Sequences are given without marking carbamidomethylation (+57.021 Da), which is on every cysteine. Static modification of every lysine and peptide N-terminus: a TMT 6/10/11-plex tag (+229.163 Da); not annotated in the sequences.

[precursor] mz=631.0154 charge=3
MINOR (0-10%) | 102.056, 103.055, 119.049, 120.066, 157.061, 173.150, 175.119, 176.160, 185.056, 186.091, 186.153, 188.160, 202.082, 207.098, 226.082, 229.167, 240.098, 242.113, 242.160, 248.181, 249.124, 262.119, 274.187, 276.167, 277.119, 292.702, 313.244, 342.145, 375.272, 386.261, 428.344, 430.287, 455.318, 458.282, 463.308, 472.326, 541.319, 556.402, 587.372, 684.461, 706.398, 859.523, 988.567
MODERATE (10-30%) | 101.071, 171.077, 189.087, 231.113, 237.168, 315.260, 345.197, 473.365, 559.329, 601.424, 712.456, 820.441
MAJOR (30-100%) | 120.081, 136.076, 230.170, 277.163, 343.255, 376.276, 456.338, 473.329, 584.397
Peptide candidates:
1) LLQQFENSDNPK (confidence 0.99)
PTMs: only the fixed ones; Chemical formula: C78[13C]8H137N19[15N]2O26; Explained intensity: 66%; Backbone bonds with an ion: 9 of 11; Precursor neutral mass: 1890.024 Da; Order taken from the database: N7-D9
Peak labels: [(376.28, "y1"), (473.33, "y2"), (237.17, "y2^2+"), (587.37, "y3"), (343.26, "b1"), (456.34, "b2"), (584.40, "b3"), (712.46, "b4"), (859.52, "b5"), (988.57, "b6"), (455.32, "y2-H2O"), (315.26, "a1"), (428.34, "a2"), (556.40, "a3"), (684.46, "a4"), (202.08, "internal NS"), (249.12, "internal FE-CO"), (277.12, "internal FE"), (101.07, "imm. Q"), (102.06, "imm. E"), (120.08, "imm. F"), (230.17, "intact tag")]

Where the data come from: The biological material was derived from Emiliania huxleyi. Digestion enzyme: trypsin. Recorded with HCD fragmentation (instrument: Q Exactive HF).